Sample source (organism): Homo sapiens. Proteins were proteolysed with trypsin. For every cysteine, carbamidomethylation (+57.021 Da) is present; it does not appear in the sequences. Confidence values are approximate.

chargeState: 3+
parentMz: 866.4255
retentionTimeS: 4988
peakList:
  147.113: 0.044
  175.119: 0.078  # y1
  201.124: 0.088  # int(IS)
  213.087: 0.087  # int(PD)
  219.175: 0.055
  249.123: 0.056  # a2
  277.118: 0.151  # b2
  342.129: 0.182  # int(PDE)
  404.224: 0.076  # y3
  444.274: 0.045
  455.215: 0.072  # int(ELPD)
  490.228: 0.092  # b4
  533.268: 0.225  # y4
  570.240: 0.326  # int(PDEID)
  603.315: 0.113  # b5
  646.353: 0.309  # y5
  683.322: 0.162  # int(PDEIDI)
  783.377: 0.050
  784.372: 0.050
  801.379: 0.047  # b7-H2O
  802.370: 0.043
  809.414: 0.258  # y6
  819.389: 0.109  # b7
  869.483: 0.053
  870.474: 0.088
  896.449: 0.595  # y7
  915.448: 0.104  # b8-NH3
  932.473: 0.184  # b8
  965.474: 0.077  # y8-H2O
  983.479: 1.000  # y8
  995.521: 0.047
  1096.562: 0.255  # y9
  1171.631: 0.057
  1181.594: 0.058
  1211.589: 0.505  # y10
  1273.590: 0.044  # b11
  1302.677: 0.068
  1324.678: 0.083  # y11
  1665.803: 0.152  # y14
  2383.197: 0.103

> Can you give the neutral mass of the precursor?
Result 2596.255 Da; calc: (m/z − 1.00728) × 3.

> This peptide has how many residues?
Residue count: 22.

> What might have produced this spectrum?
FEVNISELPDEIDISSYIEQTR
How sure: very strong
Likely co-fragmented peptide: VIHDNFGIVEGLMTTVHAITATQK, charge 3, m/z 865.79; its peaks: 147.113 (y1), 783.377 (b7), 869.483 (y8), 1181.594 (b11), 2383.197 (y22)